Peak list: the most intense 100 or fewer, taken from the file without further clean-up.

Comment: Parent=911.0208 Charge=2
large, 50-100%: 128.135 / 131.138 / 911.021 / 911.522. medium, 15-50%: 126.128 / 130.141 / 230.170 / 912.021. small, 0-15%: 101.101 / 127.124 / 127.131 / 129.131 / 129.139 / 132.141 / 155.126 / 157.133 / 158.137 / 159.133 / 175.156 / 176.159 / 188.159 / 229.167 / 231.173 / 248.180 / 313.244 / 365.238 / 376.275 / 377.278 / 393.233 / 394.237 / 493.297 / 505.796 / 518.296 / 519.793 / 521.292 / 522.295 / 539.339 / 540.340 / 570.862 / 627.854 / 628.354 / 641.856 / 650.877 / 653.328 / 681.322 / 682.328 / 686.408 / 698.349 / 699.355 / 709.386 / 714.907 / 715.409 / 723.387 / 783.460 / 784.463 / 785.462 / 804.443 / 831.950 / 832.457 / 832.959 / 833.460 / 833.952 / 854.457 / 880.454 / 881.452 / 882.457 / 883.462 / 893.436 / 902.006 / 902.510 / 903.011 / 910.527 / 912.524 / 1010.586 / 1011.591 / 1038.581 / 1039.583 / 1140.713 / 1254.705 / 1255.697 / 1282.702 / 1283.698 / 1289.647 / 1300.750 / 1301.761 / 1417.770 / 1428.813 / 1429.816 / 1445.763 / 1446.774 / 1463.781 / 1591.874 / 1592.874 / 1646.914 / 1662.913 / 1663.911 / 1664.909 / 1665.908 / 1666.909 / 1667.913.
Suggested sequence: [TMT6plex]-YQC[Carbamidomethyl]K[TMT6plex]PFYK[TMT6plex]
Confidence in the match: near certain, 99%
Modified residues: a TMT 6/10/11-plex tag on the N-terminus, carbamidomethylation on C3, a TMT 6/10/11-plex tag on K4 and a TMT 6/10/11-plex tag on K8
Elemental formula: C78[13C]12H136N15[15N]3O19S
Calculated monoisotopic mass: 1820.0263 Da
Precursor error: +0.4 ppm
Intensity explained: 86%
Backbone bonds with an ion: 7 of 7
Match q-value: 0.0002
Order not fixed by the main ion series: none
Fragment ions: 126.13: tag reporter | 127.12: tag reporter | 127.13: tag reporter | 128.14: tag reporter | 129.13: tag reporter | 129.14: tag reporter | 130.14: tag reporter | 131.14: tag reporter | 132.14: tag reporter M+1 | 230.17: intact tag | 231.17: intact tag M+1 | 365.24: a1 | 376.28: y1 | 377.28: y1 M+1 | 393.23: b1 | 394.24: b1 M+1 | 493.30: a2 | 519.79: b4²⁺ | 521.29: b2 | 522.30: b2 M+1 | 539.34: y2 | 540.34: y2 M+1 | 570.86: y5²⁺ | 641.86: b6²⁺ | 650.88: y6²⁺ | 653.33: a3 | 681.32: b3 | 682.33: b3 M+1 | 686.41: y3 | 714.91: y7²⁺ | 715.41: y7²⁺ M+1 | 723.39: b7²⁺ | 783.46: y4 | 784.46: y4 M+1 | 785.46: y4 M+2 | 902.51: p-NH3²⁺ | 903.01: p-NH3²⁺ M+1 | 911.02: p²⁺ | 911.52: p²⁺ M+1 | 912.02: p²⁺ M+2 | 912.52: p²⁺ M+3 | 1010.59: a4 | 1011.59: a4 M+1 | 1038.58: b4 | 1039.58: b4 M+1 | 1140.71: y5 | 1254.71: a6 | 1282.70: b6 | 1283.70: b6 M+1 | 1300.75: y6 | 1301.76: y6 M+1 | 1417.77: a7 | 1428.81: y7 | 1429.82: y7 M+1 | 1445.76: b7 | 1446.77: b7 M+1

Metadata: The specimen is from Canis lupus familiaris. The digestion used trypsin. Measured on Q Exactive Plus.